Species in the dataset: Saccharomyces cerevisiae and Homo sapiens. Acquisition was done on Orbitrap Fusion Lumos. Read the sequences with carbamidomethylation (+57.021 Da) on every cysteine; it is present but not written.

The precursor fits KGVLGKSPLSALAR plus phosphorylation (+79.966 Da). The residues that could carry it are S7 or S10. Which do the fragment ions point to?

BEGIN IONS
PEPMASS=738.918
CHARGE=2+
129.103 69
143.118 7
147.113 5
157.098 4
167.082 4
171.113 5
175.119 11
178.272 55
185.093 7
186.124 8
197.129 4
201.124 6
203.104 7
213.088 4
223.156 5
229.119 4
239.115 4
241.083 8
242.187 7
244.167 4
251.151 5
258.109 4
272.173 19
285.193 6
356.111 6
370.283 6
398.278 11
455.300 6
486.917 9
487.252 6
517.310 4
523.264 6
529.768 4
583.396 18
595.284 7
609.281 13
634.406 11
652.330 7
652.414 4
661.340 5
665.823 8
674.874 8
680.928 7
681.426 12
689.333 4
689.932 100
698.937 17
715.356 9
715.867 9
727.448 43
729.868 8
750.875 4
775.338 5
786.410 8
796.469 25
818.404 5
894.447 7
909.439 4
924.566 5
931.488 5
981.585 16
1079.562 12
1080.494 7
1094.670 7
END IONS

The peptide is KGVLGKS(+79.97)PLSALAR; the site is S7. The signal assigned to y5 at 517.310 and y7 at 727.448 is compatible with S7 and not with S10.

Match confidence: 99%
Explained peaks: 129.103 -> internal GV-CO; 143.118 -> internal LG-CO; 157.098 -> internal GV; 171.113 -> internal LG; 175.119 -> y1; 186.124 -> b2; 201.124 -> internal LS; 285.193 -> b3; 370.283 -> a4; 398.278 -> b4; 455.300 -> b5; 517.310 -> y5; 583.396 -> b6; 652.414 -> b7-H3PO4; 674.874 -> y13++; 689.932 -> parent-H3PO4++; 727.448 -> y7; 796.469 -> y8-H3PO4; 894.447 -> y8; 924.566 -> y9-H3PO4; 981.585 -> y10-H3PO4; 1079.562 -> y10; 1094.670 -> y11-H3PO4